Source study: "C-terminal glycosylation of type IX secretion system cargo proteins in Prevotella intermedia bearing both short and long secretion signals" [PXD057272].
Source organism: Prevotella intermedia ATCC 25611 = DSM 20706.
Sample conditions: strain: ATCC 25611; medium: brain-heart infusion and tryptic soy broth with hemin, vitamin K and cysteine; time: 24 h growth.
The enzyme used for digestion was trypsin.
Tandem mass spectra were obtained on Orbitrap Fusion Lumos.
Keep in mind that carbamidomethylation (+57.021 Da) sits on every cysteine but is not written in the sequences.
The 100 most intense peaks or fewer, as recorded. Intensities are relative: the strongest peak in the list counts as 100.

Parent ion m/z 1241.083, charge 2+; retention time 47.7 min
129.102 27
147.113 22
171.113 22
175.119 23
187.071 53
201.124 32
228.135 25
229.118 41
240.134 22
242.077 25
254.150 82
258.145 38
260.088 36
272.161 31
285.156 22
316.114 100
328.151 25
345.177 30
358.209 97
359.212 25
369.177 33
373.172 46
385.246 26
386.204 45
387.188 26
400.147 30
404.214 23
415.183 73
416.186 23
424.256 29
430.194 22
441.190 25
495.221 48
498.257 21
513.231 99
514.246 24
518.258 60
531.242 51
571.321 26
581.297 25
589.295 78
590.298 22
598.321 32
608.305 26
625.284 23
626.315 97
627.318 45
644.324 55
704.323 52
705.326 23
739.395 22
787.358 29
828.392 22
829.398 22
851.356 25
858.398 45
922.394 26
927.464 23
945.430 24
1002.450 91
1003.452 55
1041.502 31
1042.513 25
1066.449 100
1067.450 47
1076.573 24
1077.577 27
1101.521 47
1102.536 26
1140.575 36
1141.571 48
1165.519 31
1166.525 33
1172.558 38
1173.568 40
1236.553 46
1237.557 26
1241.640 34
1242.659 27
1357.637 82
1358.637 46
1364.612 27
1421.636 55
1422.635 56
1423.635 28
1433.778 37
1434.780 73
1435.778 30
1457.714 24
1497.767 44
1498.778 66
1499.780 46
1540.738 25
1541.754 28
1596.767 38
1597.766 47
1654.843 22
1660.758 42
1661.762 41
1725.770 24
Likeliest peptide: GSDIGTIIGM[Oxidation]VGGAAVGSAM[Oxidation]DANEQK
Conf.: 0.99
Molecular formula: C100H169N29O40S2
Calculated monoisotopic mass: 2480.1523 Da
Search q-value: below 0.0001
Precursor neutral mass: 2480.151 Da
Residues the ladder does not order: G1-D3, I8-V11, G13-A14, G17-S18, E24-Q25
Labelled peaks:
y1-18: 129.102
y1: 147.113
int(AVG): 228.135
b3-18: 242.077
int(IGT-18): 254.150
y2-17: 258.145
b3: 260.088
int(IGT): 272.161
int(VGGA): 285.156
a4: 345.177
b4: 373.172
int(IGTI): 385.246
y3-18: 386.204
y3-17: 387.188
y3: 404.214
b5: 430.194
b6-18: 513.231
y4: 518.258
b6: 531.242
y5: 589.295
y5 13C: 590.298
b7-18: 626.315
b7-18 13C: 627.318
b7: 644.324
y6: 704.323
y6 13C: 705.326
b8-18: 739.395
y7-64: 787.358
y7: 851.356
y8-64: 858.398
y8: 922.394
y9-64: 945.430
y10-64: 1002.450
y10-64 13C: 1003.452
y10: 1066.449
y10 13C: 1067.450
y11-64: 1101.521
y11: 1165.519
y11 13C: 1166.525
y12-64: 1172.558
y12-64 13C: 1173.568
y12: 1236.553
y12 13C: 1237.557
y15-64: 1357.637
y15-64 13C: 1358.637
y14: 1364.612
y15: 1421.636
y15 13C: 1422.635
y15 13C2: 1423.635
b18-18: 1541.754
y18-64: 1660.758
y18-64 13C: 1661.762
Likely interfering peptide: GEEVVEINIPAGVAEGM[Oxidation]VVNVPNK (2+), giving b2 187.071, b3 316.114, y3 358.209, b4 415.183, y5 571.321, y15 1497.767